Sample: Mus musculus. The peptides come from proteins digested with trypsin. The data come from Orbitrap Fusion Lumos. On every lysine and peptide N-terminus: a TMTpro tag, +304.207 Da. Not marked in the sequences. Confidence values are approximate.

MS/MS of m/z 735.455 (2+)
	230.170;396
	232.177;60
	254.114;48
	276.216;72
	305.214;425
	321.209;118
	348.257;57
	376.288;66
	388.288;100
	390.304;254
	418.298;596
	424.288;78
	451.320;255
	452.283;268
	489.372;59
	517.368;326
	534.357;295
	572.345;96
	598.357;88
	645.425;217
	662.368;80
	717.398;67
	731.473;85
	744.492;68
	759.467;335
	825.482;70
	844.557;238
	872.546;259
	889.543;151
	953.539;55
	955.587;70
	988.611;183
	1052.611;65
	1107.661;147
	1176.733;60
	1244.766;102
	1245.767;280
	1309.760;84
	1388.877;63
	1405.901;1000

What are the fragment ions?
451.320 -> y1; 598.357 -> y2; 825.482 -> y4; 953.539 -> y5; 1052.611 -> y6; 418.298 -> b1; 517.368 -> b2; 645.425 -> b3; 759.467 -> b4; 872.546 -> b5; 534.357 -> y2-CH4SO; 889.543 -> y5-CH4SO; 988.611 -> y6-CH4SO; 955.587 -> b6-CH4SO; 390.304 -> a1; 489.372 -> a2; 731.473 -> a4; 844.557 -> a5; 305.214 -> tag ion

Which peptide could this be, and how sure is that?
- LVQNIM(+15.99)K: secure

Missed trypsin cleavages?
Missed cleavages: none.

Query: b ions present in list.
b1, b2, b3, b4 and b5.

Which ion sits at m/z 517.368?
At m/z 517.368 the ion is b2, which denotes the first 2 residues (LV), charge 1+.

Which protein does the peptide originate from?
Cysteine desulfurase (Nfs1, Q9Z1J3), residues 331 to 337.